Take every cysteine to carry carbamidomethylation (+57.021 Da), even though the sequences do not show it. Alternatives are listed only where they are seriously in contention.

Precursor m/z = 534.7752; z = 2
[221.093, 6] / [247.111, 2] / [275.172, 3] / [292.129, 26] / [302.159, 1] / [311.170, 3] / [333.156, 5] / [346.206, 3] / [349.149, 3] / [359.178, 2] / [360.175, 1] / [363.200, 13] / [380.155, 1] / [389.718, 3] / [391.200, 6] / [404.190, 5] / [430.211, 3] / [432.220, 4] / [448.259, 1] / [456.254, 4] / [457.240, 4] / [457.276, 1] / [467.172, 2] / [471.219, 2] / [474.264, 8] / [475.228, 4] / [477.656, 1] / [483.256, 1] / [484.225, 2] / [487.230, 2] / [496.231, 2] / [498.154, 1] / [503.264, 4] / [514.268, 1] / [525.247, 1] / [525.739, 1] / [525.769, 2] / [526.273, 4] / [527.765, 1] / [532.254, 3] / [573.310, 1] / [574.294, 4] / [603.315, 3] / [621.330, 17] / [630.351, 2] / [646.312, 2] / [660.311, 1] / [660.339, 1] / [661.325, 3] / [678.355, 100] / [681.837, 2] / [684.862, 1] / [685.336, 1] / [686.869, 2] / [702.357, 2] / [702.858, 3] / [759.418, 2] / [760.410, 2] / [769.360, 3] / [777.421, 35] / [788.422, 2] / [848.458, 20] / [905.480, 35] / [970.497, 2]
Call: YGAVGFQAAGK
Confidence: 99%
Alternatives: none in contention
Error: -3.9 ppm
Intensity explained: 77%
Backbone bonds with an ion: 8 of 10
Observed mass: 1067.536 Da
Residues whose order the peaks leave open: A9-K11
Peak annotations: 275.17 is y3; 346.21 is y4; 474.26 is y5; 621.33 is y6; 311.17 is y6 2+; 678.36 is y7; 777.42 is y8; 848.46 is y9; 905.48 is y10; 221.09 is b2; 292.13 is b3; 391.20 is b4; 457.24 is y5-NH3; 661.33 is y7-NH3; 430.21 is b5-H2O; 363.20 is a4; 525.77 is precursor-H2O 2+; 333.16 is int. GFQ; 404.19 is int. GFQA; 432.22 is int. VGFQ

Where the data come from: The sample was taken from Flavobacterium sp. F52. Sample conditions: strain: DSM2064 (UW101); material: whole cells; medium: minimal A medium with xyloglucan. The peptides come from proteins digested with trypsin. Instrument: Orbitrap Fusion.